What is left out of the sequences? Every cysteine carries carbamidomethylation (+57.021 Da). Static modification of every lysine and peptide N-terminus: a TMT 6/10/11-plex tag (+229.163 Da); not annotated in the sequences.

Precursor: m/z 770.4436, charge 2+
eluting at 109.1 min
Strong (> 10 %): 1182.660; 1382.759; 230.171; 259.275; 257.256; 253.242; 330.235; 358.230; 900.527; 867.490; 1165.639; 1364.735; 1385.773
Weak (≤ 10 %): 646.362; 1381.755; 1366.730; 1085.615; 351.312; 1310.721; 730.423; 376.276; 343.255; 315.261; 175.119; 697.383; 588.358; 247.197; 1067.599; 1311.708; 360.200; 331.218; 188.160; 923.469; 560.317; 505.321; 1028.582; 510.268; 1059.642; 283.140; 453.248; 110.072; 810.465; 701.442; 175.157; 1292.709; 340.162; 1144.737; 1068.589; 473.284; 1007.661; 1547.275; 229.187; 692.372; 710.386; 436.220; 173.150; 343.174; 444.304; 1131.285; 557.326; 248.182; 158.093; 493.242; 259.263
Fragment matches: y1+ +R 175.119, y4+ +AGG 360.200, y5+ +I 473.284, y6+ +S 560.317, y8+ +GI 730.423, y10+ +GL 900.527, y11+ +Q 1028.582, y12+ +G 1085.615, y13+ +P 1182.660, b1+ +Q 358.230, b5+ 697.383, b6+ +L 810.465, b7+ +G 867.490, b9+ +IS 1067.599, y1-NH3+ 158.093, y4-NH3+ 343.174, y12-NH3+ 1068.589, y13-NH3+ 1165.639, a1+ 330.235, int PGQ 283.140, int PGQG 340.162, int PGQGL 453.248, int PGQGLG 510.268, tag ion 230.171
Peptide call: QPGQGLGISIAGGR (confident, 99%)
Molecular formula: C63[13C]4H115N20[15N]O20 | Precursor error: -0.3 ppm | Share of listed intensity explained: 47% | Cleavages seen: 11 of 13 | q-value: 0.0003 | Protein match: Protein scribble (MGAL_10B085492, A0A8B6F0T3) | Location: 515-528 | Species: Mytilus galloprovincialis | Precursor neutral mass: 1538.873 Da | Residues the ladder does not order: A11-G13

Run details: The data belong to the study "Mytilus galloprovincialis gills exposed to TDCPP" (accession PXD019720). Derived from Mytilus galloprovincialis. Sample conditions: run type: fraction series; material: gills; mixed conditions: control, solvent control (acetone) and TDCPP 10 µg/L at 7 and 28 days; extract: high pH reversed-phase peptide fraction; fraction: fraction 6. Proteins were proteolysed with trypsin. MS/MS acquired on LTQ Orbitrap Elite.